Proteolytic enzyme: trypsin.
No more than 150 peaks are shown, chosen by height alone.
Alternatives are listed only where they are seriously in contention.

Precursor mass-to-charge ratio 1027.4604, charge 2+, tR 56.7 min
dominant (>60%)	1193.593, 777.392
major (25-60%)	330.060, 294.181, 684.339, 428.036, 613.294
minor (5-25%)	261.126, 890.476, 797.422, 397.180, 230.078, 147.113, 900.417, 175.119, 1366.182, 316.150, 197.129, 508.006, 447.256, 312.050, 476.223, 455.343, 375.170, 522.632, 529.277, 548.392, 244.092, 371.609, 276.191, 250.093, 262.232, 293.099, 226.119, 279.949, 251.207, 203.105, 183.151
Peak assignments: [(147.113, "y1 +K"), (294.181, "y2 +F"), (613.294, "y5 +GFD"), (684.339, "y6 +A"), (797.422, "y7 +L"), (1193.593, "y11"), (230.078, "b2 +DN"), (244.092, "int. EN")]
ID: DNTGTENEPGNQLAGFDFK [90%]
Molecular formula: C87H128N24O34 | Monoisotopic mass: 2052.9025 Da | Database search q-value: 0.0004